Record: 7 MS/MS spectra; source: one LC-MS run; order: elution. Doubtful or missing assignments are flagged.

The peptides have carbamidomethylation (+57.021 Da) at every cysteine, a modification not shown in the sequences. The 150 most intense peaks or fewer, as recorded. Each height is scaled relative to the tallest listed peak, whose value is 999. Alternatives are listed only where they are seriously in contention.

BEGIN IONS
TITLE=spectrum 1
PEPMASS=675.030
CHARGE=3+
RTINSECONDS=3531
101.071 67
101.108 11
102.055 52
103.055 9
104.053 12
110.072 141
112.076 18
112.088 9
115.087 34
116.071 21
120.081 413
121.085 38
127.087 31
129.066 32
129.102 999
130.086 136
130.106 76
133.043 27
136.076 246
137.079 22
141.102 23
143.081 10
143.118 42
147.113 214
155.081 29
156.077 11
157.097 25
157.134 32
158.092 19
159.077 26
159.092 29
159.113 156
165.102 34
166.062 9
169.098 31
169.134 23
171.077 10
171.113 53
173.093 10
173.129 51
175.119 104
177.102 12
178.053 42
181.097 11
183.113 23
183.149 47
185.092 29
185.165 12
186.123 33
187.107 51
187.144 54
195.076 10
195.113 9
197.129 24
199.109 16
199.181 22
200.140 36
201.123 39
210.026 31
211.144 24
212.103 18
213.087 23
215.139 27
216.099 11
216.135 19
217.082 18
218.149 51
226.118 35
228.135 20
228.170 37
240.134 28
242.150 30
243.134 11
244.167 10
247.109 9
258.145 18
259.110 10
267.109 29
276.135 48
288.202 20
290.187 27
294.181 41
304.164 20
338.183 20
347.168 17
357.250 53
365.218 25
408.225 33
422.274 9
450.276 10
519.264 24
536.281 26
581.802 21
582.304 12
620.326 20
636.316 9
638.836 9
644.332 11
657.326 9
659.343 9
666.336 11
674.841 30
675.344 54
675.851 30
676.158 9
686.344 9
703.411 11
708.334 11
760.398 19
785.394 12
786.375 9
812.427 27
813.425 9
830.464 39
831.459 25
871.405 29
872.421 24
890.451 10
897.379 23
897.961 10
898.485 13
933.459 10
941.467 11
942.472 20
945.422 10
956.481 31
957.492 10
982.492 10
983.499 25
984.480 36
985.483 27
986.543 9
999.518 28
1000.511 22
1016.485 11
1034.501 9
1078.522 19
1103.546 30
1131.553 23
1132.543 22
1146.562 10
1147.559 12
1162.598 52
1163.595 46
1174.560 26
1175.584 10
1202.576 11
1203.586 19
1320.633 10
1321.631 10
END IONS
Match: VKFQAKLEHEYIQNFK selected as M+1
Probability: 80%
Next best: VKFQ(+0.98)AKLEHEYIQNFK (10%)
The extra dalton could be deamidation or an isotope peak.
Marked peaks (top candidate): 147.113 [y1], 294.181 [y2], 408.225 [y3], 536.281 [y4], 812.427 [y6], 941.467 [y7], 1078.522 [y8], 760.398 [y12^2+], 897.961 [y14^2+], 228.170 [b2], 129.102 [y1-H2O], 130.086 [y1-NH3], 211.144 [b2-NH3], 347.168 [int FQA], 101.071 [imm Q], 101.108 [imm K], 102.055 [imm E], 110.072 [imm H], 120.081 [imm F], 136.076 [imm Y], 121.085 [imm F isotope], 130.106 [y1-H2O isotope], 137.079 [imm Y isotope], 813.425 [y6 isotope], 942.472 [y7 isotope]

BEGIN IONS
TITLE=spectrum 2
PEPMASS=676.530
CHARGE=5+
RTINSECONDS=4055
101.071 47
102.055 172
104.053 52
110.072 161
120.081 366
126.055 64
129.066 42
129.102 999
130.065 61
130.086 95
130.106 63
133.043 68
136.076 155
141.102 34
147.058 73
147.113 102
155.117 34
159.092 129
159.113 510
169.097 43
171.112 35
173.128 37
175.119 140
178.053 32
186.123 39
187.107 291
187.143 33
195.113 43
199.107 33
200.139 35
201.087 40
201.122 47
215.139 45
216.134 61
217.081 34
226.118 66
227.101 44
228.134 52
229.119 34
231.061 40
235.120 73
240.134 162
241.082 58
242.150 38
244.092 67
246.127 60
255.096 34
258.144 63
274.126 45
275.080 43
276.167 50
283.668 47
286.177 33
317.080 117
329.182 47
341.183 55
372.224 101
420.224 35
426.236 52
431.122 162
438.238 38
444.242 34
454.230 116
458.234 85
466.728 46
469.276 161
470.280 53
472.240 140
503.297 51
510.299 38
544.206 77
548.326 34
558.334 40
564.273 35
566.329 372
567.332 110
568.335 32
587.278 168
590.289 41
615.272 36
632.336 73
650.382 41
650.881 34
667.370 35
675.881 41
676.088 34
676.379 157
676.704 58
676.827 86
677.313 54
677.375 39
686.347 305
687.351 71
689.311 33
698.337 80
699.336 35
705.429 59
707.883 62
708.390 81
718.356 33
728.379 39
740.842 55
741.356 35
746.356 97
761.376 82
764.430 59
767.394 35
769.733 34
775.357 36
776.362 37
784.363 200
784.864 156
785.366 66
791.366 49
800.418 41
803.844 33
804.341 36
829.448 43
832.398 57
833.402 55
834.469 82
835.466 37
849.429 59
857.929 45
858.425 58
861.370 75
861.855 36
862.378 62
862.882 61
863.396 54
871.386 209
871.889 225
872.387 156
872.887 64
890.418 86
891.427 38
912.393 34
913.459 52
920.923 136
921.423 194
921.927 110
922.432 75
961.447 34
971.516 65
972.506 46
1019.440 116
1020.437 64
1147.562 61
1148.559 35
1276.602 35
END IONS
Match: KTQTVCNFTDGALVQHQ(+0.98)EWDGKESTITRK
Probability: 45%
Next best: KTQTVCNFTDGALVQ(+0.98)HQEWDGKESTITRK (30%); KTQTVCNFTDGALVQHQEWDGKESTITRK selected as M+1 (10%); another sequence or form (15%)
Marked peaks (top candidate): 147.113 [y1], 705.429 [y6], 834.469 [y7], 510.299 [y9^2+], 858.425 [y14^2+], 558.334 [b5], 718.356 [b6], 832.398 [b7], 129.102 [y1-H2O], 130.086 [y1-NH3], 849.429 [y14-H2O^2+], 913.459 [y15-H2O^2+], 341.183 [b3-NH3], 961.447 [b8-H2O], 101.071 [imm Q], 102.055 [imm E], 110.072 [imm H], 120.081 [imm F], 133.043 [imm C(cam)], 159.092 [imm W], 130.106 [y1-H2O isotope], 833.402 [b7 isotope], 835.466 [y7 isotope]

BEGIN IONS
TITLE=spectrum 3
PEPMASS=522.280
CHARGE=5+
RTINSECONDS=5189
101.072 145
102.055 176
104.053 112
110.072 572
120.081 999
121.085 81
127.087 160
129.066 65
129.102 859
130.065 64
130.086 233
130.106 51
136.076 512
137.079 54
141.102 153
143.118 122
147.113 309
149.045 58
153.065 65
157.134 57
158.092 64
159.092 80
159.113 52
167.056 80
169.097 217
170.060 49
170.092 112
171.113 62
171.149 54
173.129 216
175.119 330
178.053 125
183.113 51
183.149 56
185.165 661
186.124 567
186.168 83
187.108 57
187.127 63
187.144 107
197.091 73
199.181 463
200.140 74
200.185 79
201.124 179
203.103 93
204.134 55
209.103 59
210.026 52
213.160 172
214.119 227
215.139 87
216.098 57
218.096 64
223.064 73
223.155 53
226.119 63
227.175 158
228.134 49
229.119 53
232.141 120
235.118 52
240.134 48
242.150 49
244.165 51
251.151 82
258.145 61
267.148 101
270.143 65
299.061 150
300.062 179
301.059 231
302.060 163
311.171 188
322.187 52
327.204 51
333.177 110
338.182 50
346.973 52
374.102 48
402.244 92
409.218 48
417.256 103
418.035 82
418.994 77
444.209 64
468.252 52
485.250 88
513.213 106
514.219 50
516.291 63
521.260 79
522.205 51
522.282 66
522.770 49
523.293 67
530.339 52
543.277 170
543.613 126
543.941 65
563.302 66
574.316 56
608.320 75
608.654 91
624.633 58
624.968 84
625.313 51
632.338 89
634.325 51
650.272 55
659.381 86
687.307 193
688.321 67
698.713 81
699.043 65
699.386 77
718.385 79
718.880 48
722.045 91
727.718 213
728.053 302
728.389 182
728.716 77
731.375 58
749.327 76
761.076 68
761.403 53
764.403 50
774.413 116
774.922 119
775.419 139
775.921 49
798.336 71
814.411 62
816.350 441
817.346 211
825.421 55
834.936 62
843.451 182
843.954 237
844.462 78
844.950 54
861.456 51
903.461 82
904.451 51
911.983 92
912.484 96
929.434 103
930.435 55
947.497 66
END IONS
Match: IVN(+0.98)VSSLAHHLGRIHFHNLQGEK
Probability: 75%
Next best: IVNVSSLAHHLGRIHFHNLQGEK selected as M+1 (15%)
The extra dalton could be deamidation or an isotope peak.
Marked peaks (top candidate): 147.113 [y1], 333.177 [y3], 574.316 [y5], 825.421 [y7], 718.385 [y12^2+], 843.451 [y14^2+], 911.983 [y15^2+], 608.320 [y15^3+], 947.497 [y16^2+], 698.713 [y18^3+], 727.718 [y19^3+], 213.160 [b2], 129.102 [y1-H2O], 130.086 [y1-NH3], 258.145 [y2-H2O], 444.209 [y4-NH3], 834.936 [y14-NH3^2+], 903.461 [y15-NH3^2+], 185.165 [a2], 522.282 [prec^5+], 322.187 [int LAH], 409.218 [int SLAH], 101.072 [imm Q], 102.055 [imm E], 110.072 [imm H], 120.081 [imm F], 121.085 [imm F isotope], 130.106 [y1-H2O isotope], 186.168 [a2 isotope], 608.654 [y15^3+ isotope], 699.043 [y18^3+ isotope], 728.053 [y19^3+ isotope], 728.389 [y19^3+ 2nd isotope], 843.954 [y14^2+ isotope], 844.462 [y14^2+ 2nd isotope], 912.484 [y15^2+ isotope]

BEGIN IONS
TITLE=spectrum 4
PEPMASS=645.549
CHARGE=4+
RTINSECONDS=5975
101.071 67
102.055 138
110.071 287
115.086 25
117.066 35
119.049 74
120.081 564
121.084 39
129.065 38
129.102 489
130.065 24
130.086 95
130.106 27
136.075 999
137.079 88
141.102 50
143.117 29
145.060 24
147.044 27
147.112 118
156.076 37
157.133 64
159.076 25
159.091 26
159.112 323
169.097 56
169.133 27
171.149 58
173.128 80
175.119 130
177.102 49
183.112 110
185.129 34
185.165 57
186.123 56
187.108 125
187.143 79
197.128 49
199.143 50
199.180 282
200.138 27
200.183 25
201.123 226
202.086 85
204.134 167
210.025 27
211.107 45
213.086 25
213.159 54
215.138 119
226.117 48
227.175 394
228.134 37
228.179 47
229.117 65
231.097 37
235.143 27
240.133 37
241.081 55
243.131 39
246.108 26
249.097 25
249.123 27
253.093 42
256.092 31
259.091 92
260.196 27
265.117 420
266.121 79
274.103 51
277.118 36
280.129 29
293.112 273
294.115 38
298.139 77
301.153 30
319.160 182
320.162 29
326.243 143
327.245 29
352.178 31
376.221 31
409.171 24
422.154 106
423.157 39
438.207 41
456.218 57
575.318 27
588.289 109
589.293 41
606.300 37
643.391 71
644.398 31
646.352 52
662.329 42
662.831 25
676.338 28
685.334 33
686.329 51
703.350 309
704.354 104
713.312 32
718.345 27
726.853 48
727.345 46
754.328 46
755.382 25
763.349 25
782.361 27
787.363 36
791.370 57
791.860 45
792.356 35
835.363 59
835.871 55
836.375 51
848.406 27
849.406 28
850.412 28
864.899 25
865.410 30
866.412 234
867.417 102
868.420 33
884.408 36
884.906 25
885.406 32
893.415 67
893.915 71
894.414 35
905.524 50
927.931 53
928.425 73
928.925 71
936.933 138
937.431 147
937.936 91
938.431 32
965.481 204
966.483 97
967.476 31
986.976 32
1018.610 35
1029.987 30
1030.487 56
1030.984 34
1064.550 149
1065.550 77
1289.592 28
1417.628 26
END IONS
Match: YEEVSVSGFEEFHRAVEQHN(+0.98)GK
Probability: 99%
Marked peaks: 147.112 [y1], 204.134 [y2], 319.160 [y3], 456.218 [y4], 713.312 [y6], 662.329 [y11^2+], 726.853 [y12^2+], 791.370 [y13^2+], 864.899 [y14^2+], 893.415 [y15^2+], 936.933 [y16^2+], 1029.987 [y18^2+], 293.112 [b2], 422.154 [b3], 884.408 [b15^2+], 129.102 [y1-H2O], 130.086 [y1-NH3], 186.123 [y2-H2O], 187.108 [y2-NH3], 438.207 [y4-H2O], 865.410 [y8-H2O], 782.361 [y13-H2O^2+], 927.931 [y16-H2O^2+], 928.425 [y16-NH3^2+], 265.117 [a2], 117.066 [int SG-CO], 145.060 [int SG], 201.123 [int EV-CO], 211.107 [int EV-H2O], 229.117 [int EV], 231.097 [int EE-CO], 241.081 [int EE-H2O], 249.123 [int FE-CO], 253.093 [int HN(+0.98)], 259.091 [int EE], 277.118 [int FE], 101.071 [imm Q], 102.055 [imm E], 110.071 [imm H], 120.081 [imm F], 136.075 [imm Y], 121.084 [imm F isotope], 130.106 [y1-H2O isotope], 137.079 [imm Y isotope], 266.121 [a2 isotope], 294.115 [b2 isotope], 320.162 [y3 isotope], 423.157 [b3 isotope], 662.831 [y11^2+ isotope], 884.906 [b15^2+ isotope], 885.406 [b15^2+ 2nd isotope], 893.915 [y15^2+ isotope], 894.414 [y15^2+ 2nd isotope], 928.925 [y16-NH3^2+ isotope], 937.431 [y16^2+ isotope], 937.936 [y16^2+ 2nd isotope], 938.431 [y16^2+ 3rd isotope], 1030.487 [y18^2+ isotope], 1030.984 [y18^2+ 2nd isotope]

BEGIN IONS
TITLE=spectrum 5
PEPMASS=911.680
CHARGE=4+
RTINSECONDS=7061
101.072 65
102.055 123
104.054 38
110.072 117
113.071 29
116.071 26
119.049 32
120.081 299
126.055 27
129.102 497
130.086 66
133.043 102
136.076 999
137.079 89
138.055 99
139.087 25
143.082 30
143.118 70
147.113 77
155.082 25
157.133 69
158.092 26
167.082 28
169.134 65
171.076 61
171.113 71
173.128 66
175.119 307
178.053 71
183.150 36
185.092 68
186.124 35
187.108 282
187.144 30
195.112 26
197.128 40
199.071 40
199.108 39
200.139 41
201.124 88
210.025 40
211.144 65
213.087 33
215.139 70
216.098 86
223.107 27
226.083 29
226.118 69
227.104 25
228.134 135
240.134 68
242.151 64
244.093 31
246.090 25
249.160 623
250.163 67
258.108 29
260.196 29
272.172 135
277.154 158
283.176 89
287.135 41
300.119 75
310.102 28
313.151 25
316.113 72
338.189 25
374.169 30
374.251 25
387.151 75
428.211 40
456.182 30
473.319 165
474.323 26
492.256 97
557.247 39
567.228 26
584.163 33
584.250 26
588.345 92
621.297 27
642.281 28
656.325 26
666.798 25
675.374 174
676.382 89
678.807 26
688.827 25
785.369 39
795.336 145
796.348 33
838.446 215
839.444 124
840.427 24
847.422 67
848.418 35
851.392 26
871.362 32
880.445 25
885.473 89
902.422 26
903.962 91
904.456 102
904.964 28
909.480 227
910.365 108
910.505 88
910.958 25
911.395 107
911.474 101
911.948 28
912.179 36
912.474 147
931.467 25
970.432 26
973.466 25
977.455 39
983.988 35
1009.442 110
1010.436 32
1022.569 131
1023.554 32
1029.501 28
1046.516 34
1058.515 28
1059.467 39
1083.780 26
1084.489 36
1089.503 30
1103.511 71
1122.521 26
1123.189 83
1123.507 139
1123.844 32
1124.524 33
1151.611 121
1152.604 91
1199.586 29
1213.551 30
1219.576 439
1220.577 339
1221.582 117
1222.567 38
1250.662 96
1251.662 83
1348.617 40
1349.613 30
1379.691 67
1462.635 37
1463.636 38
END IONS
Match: YLTNAYSRDEFTNTCPSDKEVEIAYSDVAKR selected as M+1
Probability: 70%
Next best: YLTNAYSRDEFTN(+0.98)TCPSDKEVEIAYSDVAKR (15%); another sequence or form (15%)
The extra dalton could be deamidation or an isotope peak.
Marked peaks (top candidate): 175.119 [y1], 374.251 [y3], 473.319 [y4], 588.345 [y5], 675.374 [y6], 338.189 [y6^2+], 838.446 [y7], 909.480 [y8], 1022.569 [y9], 1151.611 [y10], 1250.662 [y11], 1379.691 [y12], 903.962 [y16^2+], 983.988 [y17^2+], 656.325 [y17^3+], 277.154 [b2], 1084.489 [b9], 1213.551 [b10], 158.092 [y1-NH3], 796.348 [b7-NH3], 1059.467 [b18-H2O^2+], 1123.507 [b19-H2O^2+], 249.160 [a2], 143.118 [int VA-CO], 167.082 [int PS-H2O], 171.113 [int VA], 185.092 [int PS], 187.144 [int LT-CO], 197.128 [int LT-H2O], 200.139 [int AK], 215.139 [int LT], 216.098 [int TN], 287.135 [int TNA], 300.119 [int PSD], 428.211 [int PSDK], 102.055 [imm E], 120.081 [imm F], 133.043 [imm C(cam)], 136.076 [imm Y], 137.079 [imm Y isotope], 250.163 [a2 isotope], 474.323 [y4 isotope], 676.382 [y6 isotope], 839.444 [y7 isotope], 904.456 [y16^2+ isotope], 904.964 [y16^2+ 2nd isotope], 1251.662 [y11 isotope]

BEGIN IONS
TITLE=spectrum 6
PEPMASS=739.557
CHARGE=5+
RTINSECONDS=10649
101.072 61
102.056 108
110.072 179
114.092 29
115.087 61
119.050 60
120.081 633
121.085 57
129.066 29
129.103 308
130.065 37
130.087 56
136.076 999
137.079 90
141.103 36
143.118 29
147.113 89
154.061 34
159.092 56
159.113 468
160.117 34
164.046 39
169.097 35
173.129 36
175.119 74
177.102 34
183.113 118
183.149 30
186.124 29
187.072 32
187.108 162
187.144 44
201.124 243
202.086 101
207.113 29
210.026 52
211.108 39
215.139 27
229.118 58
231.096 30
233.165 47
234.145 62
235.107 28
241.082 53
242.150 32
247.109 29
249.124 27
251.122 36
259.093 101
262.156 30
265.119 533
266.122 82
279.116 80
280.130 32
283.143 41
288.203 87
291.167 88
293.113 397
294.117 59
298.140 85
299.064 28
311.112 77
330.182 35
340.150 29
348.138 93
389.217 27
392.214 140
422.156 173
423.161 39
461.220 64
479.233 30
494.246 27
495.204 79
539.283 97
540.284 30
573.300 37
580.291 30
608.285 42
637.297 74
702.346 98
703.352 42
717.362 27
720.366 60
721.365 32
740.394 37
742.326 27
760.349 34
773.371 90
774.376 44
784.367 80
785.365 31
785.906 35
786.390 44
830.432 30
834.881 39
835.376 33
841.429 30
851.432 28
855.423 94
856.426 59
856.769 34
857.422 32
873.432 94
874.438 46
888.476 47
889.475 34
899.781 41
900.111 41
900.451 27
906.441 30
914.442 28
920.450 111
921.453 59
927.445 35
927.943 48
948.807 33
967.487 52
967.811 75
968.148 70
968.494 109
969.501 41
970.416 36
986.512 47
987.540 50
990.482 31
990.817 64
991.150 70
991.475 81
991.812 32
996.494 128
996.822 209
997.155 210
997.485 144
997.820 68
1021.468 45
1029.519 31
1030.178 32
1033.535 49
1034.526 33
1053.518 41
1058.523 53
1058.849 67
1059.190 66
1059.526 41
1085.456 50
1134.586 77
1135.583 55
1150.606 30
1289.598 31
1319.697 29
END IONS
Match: YEEVSVSGFEEFHRAVEQHNGKTIFAYFTGSK
Probability: 99%
Marked peaks: 147.113 [y1], 234.145 [y2], 291.167 [y3], 392.214 [y4], 539.283 [y5], 702.346 [y6], 920.450 [y8], 1033.535 [y9], 1134.586 [y10], 1319.697 [y12], 785.906 [y14^2+], 996.494 [y26^3+], 1029.519 [y27^3+], 1058.523 [y28^3+], 293.113 [b2], 422.156 [b3], 129.103 [y1-H2O], 130.087 [y1-NH3], 841.429 [y15-NH3^2+], 265.119 [a2], 159.113 [int VS-CO], 169.097 [int VS-H2O], 186.124 [int GK], 187.108 [int VS], 187.144 [int TI-CO], 201.124 [int EV-CO], 207.113 [int AY-CO], 211.108 [int EV-H2O], 215.139 [int TI], 229.118 [int EV], 231.096 [int EE-CO], 235.107 [int AY], 241.082 [int EE-H2O], 249.124 [int FT], 259.093 [int EE], 101.072 [imm Q], 102.056 [imm E], 110.072 [imm H], 120.081 [imm F], 136.076 [imm Y], 121.085 [imm F isotope], 137.079 [imm Y isotope], 160.117 [int VS-CO isotope], 266.122 [a2 isotope], 294.117 [b2 isotope], 423.161 [b3 isotope], 540.284 [y5 isotope], 703.352 [y6 isotope], 921.453 [y8 isotope], 996.822 [y26^3+ isotope], 997.155 [y26^3+ 2nd isotope], 997.485 [y26^3+ 3rd isotope], 1058.849 [y28^3+ isotope], 1059.190 [y28^3+ 2nd isotope], 1059.526 [y28^3+ 3rd isotope], 1135.583 [y10 isotope]

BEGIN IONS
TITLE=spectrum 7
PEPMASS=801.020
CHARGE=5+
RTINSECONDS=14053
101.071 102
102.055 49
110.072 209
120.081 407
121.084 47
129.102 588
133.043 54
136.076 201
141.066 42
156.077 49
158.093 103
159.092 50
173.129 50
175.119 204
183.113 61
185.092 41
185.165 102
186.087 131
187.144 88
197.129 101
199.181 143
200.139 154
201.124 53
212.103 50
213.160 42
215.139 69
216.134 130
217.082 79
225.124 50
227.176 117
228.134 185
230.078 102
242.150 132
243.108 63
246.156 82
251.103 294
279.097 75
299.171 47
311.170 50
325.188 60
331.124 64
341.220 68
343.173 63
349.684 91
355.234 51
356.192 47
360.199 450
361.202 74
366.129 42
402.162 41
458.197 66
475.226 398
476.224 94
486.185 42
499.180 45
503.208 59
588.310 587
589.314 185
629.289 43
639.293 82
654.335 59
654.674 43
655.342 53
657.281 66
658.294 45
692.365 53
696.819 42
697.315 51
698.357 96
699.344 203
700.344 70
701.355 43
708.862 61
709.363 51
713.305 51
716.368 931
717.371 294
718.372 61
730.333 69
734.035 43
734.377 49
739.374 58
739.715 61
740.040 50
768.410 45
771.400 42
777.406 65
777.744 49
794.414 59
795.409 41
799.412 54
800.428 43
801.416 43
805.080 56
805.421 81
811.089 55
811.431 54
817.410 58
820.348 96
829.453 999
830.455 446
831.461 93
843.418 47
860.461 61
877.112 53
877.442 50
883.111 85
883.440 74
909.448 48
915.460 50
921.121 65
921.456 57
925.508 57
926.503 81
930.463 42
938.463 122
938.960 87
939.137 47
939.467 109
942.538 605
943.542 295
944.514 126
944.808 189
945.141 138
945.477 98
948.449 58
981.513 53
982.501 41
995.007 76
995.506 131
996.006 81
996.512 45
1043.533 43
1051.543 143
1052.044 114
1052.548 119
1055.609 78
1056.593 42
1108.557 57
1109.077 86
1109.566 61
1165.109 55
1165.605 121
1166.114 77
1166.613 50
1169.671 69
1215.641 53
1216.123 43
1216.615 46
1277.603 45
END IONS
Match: DYSKYYKTIDDLKNQILNLTTDNANILLQIDNAR selected as M+1
Probability: 85%
Next best: another sequence or form (15%)
Marked peaks: 175.119 [y1], 246.156 [y2], 360.199 [y3], 475.226 [y4], 588.310 [y5], 716.368 [y6], 829.453 [y7], 942.538 [y8], 1055.609 [y9], 1169.671 [y10], 279.097 [b2], 366.129 [b3], 657.281 [b5], 820.348 [b6], 948.449 [b7], 1277.603 [b10], 696.819 [b11^2+], 817.410 [b13^2+], 938.463 [b15^2+], 995.007 [b16^2+], 1051.543 [b17^2+], 1108.557 [b18^2+], 739.374 [b18^3+], 1165.109 [b19^2+], 1215.641 [b20^2+], 982.501 [b25^3+], 158.093 [y1-NH3], 343.173 [y3-NH3], 458.197 [y4-NH3], 698.357 [y6-H2O], 699.344 [y6-NH3], 349.684 [y6-H2O^2+], 925.508 [y8-NH3], 777.406 [y14-NH3^2+], 402.162 [b6-NH3^2+], 251.103 [a2], 629.289 [a5], 186.087 [int NA], 187.144 [int TI-CO], 197.129 [int TI-H2O], 199.181 [int IL-CO], 200.139 [int LN-CO], 215.139 [int TI], 216.134 [int SK], 217.082 [int TD], 227.176 [int IL], 228.134 [int LN], 230.078 [int DN], 242.150 [int QI], 243.108 [int NQ], 299.171 [int ANI], 331.124 [int TDN], 341.220 [int ILN], 355.234 [int QIL], 356.192 [int NQI], 101.071 [imm Q], 136.076 [imm Y], 361.202 [y3 isotope], 589.314 [y5 isotope], 697.315 [b11^2+ isotope], 700.344 [y6-NH3 isotope], 717.371 [y6 isotope], 718.372 [y6 2nd isotope], 739.715 [b18^3+ isotope], 830.455 [y7 isotope], 831.461 [y7 2nd isotope], 938.960 [b15^2+ isotope], 939.467 [b15^2+ 2nd isotope], 943.542 [y8 isotope], 995.506 [b16^2+ isotope], 996.006 [b16^2+ 2nd isotope], 996.512 [b16^2+ 3rd isotope], 1052.044 [b17^2+ isotope], 1052.548 [b17^2+ 2nd isotope], 1165.605 [b19^2+ isotope], 1166.114 [b19^2+ 2nd isotope], 1166.613 [b19^2+ 3rd isotope]

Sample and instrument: Sample source (organism): Homo sapiens. Sample conditions: material: peripheral blood mononuclear cells; treatment: inflammatory stimulation; extract: cytoplasmic protein fraction; method: Q Exactive, shotgun LC-MS/MS. Enzymatic digestion was performed using trypsin. Fragmentation was done with HCD.